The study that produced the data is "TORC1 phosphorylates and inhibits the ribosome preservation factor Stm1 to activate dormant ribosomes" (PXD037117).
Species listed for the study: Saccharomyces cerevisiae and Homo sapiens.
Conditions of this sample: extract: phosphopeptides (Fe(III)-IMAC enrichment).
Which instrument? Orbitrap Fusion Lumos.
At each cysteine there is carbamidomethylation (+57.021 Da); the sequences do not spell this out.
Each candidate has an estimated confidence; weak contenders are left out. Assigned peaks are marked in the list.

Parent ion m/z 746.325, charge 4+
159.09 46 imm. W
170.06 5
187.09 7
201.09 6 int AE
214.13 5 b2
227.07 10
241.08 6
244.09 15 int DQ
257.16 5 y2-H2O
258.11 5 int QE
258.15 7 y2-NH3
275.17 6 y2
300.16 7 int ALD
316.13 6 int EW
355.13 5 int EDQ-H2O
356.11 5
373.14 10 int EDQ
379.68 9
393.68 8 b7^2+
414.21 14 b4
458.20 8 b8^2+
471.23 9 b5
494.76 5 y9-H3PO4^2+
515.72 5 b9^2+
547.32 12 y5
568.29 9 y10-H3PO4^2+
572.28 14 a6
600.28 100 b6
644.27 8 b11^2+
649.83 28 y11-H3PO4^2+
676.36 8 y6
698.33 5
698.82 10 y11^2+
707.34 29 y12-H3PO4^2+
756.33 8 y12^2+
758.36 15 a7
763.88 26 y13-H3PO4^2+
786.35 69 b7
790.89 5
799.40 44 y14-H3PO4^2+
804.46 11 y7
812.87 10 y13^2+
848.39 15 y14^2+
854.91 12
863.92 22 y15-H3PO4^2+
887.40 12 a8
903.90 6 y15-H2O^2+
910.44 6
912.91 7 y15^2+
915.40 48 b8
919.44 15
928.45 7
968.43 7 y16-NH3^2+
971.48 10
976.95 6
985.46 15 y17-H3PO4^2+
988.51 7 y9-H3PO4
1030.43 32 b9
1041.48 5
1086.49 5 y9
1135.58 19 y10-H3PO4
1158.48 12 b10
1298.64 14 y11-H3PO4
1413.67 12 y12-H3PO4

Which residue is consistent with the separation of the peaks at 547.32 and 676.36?
The difference is 129.04, which corresponds to glutamate (E), residue mass 129.04.

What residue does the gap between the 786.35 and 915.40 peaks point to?
With a residue mass of 129.04, glutamate (E) matches the gap of 129.05.

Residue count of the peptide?
Residue count: 25.

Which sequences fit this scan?
1) GRAEGEWEDQEALDYFS(ph)DKESGKQK	0.99

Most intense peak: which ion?
The signal at m/z 600.28 is annotated b6: the first 6 residues (GRAEGE), charge 1+.